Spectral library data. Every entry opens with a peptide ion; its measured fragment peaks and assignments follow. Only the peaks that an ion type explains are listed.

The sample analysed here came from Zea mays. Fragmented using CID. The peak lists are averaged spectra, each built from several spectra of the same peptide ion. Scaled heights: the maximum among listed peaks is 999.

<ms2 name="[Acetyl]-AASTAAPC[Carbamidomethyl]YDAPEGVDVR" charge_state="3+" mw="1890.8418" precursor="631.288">
<masses>258.085 274.182 355.152 386.196 421.144 426.190 444.200 498.205 515.240 536.172 545.297 607.206 674.336 689.296 724.816 771.387 842.422 957.448 1120.513 1280.535</masses>
<heights>59 132 170 108 64 202 88 79 72 300 262 265 250 433 101 999 299 196 143 69</heights>
<assignment>"int PC[Carbamidomethyl]" "y2" "b4-H2O" "y7(2+)" "int PC[Carbamidomethyl]Y" "b5-H2O" "b5" "int PEGVD" "b6" "int PC[Carbamidomethyl]YD" "y5" "int PC[Carbamidomethyl]YDA" "y6" "y12(2+)" "y13(2+)" "y7" "y8" "y9" "y10" "y11"</assignment>
</ms2>
Probability correct: 0.99

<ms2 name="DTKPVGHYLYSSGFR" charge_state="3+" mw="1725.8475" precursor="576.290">
<masses>368.185 391.204 449.716 466.233 553.265 570.609 593.775 598.305 667.347 691.836 716.326 735.369 755.883 829.408 992.469</masses>
<heights>119 85 105 141 386 102 136 173 101 999 873 324 168 570 280</heights>
<assignment>"b7(2+)" "int PVGH" "b8(2+)" "y4" "y5" "prec-NH3(3+)" "y10(2+)" "b6" "int PVGHYL" "y12(2+)" "y6" "b7" "y13(2+)" "y7" "y8"</assignment>
</ms2>
Probability correct: 0.99

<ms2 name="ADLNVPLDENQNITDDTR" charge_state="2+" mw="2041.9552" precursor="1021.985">
<masses>276.161 300.150 327.197 343.156 386.197 391.187 396.181 397.165 414.191 442.222 485.264 495.249 496.232 506.212 513.258 607.259 610.310 720.341 723.393 757.335 765.844 834.384 838.419 872.399 928.940 962.441 967.460 1012.966 1013.461 1076.483 1205.525 1209.559 1320.549 1436.682 1530.685</masses>
<heights>51 43 26 33 29 49 31 28 355 52 305 33 233 67 999 259 43 65 72 31 438 104 43 50 55 51 46 75 202 75 56 28 54 31 302</heights>
<assignment>"y2" "b3" "int LNV" "int DLN" "a4" "y3" "b4-H2O" "b4-NH3" "b4" "int DLNV" "a5" "b5-H2O" "b5-NH3" "y4" "b5" "y5" "b6" "y6" "b7" "y13-NH3(2+)" "y13(2+)" "y7" "b8" "y15(2+)" "y16(2+)" "y8" "b9" "prec-H2O(2+)" "prec-NH3(2+)" "y9" "y10" "b11" "y11" "b13" "y13"</assignment>
</ms2>
Probability correct: 0.99

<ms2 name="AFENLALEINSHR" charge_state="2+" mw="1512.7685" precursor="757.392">
<masses>348.149 391.154 462.190 513.244 547.278 558.252 575.274 583.808 618.316 626.328 629.284 646.311 648.329 721.863 742.369 748.872 755.368 759.396 851.429 868.452 922.460 939.488 1052.570 1166.615</masses>
<heights>94 86 205 214 172 126 266 129 82 276 123 144 129 58 78 205 542 828 41 740 64 999 171 122</heights>
<assignment>"b3" "int FEN" "b4" "y4" "a5" "b5-NH3" "b5" "y10(2+)" "a6" "y5" "b6-NH3" "b6" "y11(2+)" "y12(2+)" "b7-NH3" "prec-NH3(2+)" "y6" "b7" "y7-NH3" "y7" "y8-NH3" "y8" "y9" "y10"</assignment>
</ms2>
Probability correct: 0.99

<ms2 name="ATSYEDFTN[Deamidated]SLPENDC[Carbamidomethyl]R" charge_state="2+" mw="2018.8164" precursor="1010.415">
<masses>335.143 552.220 564.210 649.237 667.246 693.252 790.303 796.304 814.312 880.847 897.349 903.385 915.361 924.362 990.417 1001.399 1030.392 1105.446 1117.424 1206.494 1212.496 1230.505</masses>
<heights>61 90 93 49 126 49 999 70 136 49 72 176 128 68 100 131 61 171 86 132 117 118</heights>
<assignment>"y2" "b5" "y4" "b6-H2O" "b6" "y5" "y6" "b7-H2O" "b7" "y14(2+)" "b8-H2O" "y7" "b8" "y15(2+)" "y8" "prec-H2O(2+)" "b9" "y9" "b10" "y10" "b11-H2O" "b11"</assignment>
</ms2>
Probability correct: 0.99

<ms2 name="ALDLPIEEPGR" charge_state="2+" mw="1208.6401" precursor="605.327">
<masses>185.124 300.150 385.238 399.204 413.234 458.234 587.276 700.353 779.396 780.377 797.403 910.489 911.494 1025.508 1026.517</masses>
<heights>25 219 106 214 55 112 170 178 21 36 999 31 32 128 136</heights>
<assignment>"b2" "b3" "a4" "y7(2+)" "b4" "y4" "y5" "y6" "y7-H2O" "y7-NH3" "y7" "y8" "y8 isotope" "y9" "y9 isotope"</assignment>
</ms2>
Probability correct: 0.99